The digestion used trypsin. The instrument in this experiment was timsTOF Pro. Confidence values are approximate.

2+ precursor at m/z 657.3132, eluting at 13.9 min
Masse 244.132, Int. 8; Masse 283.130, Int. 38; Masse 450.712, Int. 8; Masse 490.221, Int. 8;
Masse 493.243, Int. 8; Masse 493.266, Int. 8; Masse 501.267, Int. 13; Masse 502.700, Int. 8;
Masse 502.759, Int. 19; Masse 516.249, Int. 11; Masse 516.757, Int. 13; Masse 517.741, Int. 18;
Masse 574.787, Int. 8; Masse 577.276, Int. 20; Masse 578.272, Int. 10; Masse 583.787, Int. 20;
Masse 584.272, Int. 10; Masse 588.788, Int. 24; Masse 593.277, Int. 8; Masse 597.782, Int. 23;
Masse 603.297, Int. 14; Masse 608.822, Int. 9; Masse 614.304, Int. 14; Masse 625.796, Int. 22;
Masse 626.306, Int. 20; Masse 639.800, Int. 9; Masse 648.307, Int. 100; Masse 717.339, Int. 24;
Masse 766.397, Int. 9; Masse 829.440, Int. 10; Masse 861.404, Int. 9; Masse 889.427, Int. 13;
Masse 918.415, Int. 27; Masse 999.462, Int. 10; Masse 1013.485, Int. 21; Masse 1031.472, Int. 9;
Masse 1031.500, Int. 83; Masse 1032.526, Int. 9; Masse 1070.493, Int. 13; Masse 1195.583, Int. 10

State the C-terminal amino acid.
The residue is threonine (T).

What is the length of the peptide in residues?
Length: 13 residues.

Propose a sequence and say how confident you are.
AATASEKSDGIYT (very strong, 99%)

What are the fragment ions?
y2 = 283.130; y9 = 999.462; y10 = 1070.493; b3 = 244.132; b9 = 861.404; b10 = 918.415; b11 = 1031.500; b11²⁺ = 516.249; b12²⁺ = 597.782; y11-H2O²⁺ = 577.276; b10-H2O²⁺ = 450.712; b11-H2O = 1013.485; b12-H2O²⁺ = 588.788; prec-H2O²⁺ = 648.307

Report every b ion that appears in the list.
b3, b9, b10, b11 and b12.

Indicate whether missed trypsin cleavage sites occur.
The peptide has 1, after K7.

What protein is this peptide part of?
High affinity immunoglobulin epsilon receptor subunit gamma (FCER1G, Q9BDR7), residues 53 to 65.

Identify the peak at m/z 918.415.
The peak at m/z 918.415 belongs to b10, i.e. the first 10 residues (AATASEKSDG), charge 1+.